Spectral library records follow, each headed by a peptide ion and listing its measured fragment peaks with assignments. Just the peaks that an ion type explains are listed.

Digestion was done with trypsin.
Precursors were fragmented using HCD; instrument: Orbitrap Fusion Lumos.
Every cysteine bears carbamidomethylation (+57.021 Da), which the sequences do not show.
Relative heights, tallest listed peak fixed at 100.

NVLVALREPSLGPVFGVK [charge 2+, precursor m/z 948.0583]
#1 m/z 120.081; int 48; ion imm F
#2 m/z 129.103; int 67; ion y1-H2O
#3 m/z 130.087; int 35; ion y1-NH3
#4 m/z 147.113; int 76; ion y1
#5 m/z 186.124; int 100; ion a2
#6 m/z 201.124; int 40; ion SL internal
#7 m/z 214.119; int 80; ion b2
#8 m/z 246.182; int 29; ion y2
#9 m/z 303.204; int 78; ion y3
#10 m/z 426.273; int 26; ion b4
#11 m/z 450.273; int 94; ion y4
#12 m/z 497.309; int 23; ion b5
#13 m/z 703.415; int 48; ion y7
#14 m/z 766.495; int 29; ion b7
#15 m/z 841.504; int 25; ion y16 2+
#16 m/z 895.537; int 46; ion b8
#17 m/z 939.552; int 31; ion precursor-NH3 2+
#18 m/z 1000.583; int 42; ion y10
#19 m/z 1192.706; int 46; ion b11
#20 m/z 1249.727; int 56; ion b12
#21 m/z 1445.847; int 32; ion b14
Estimated probability: 95%

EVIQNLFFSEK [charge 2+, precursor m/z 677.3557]
#1 m/z 101.071; int 9; ion imm Q
#2 m/z 120.081; int 43; ion imm F
#3 m/z 129.103; int 41; ion y1-H2O
#4 m/z 130.087; int 11; ion y1-NH3
#5 m/z 147.113; int 22; ion y1
#6 m/z 185.166; int 34; ion VI-CO internal
#7 m/z 201.124; int 100; ion a2
#8 m/z 211.109; int 17; ion b2-H2O
#9 m/z 213.161; int 15; ion VI internal
#10 m/z 229.119; int 42; ion b2
#11 m/z 242.151; int 25; ion IQ internal
#12 m/z 356.194; int 13; ion IQN internal
#13 m/z 363.189; int 29; ion y3
#14 m/z 510.258; int 29; ion y4
#15 m/z 657.328; int 28; ion y5
#16 m/z 770.411; int 16; ion y6
#17 m/z 884.454; int 42; ion y7
#18 m/z 995.487; int 22; ion y8-NH3
#19 m/z 1012.513; int 25; ion y8
#20 m/z 1125.596; int 16; ion y9
Estimated probability: 99%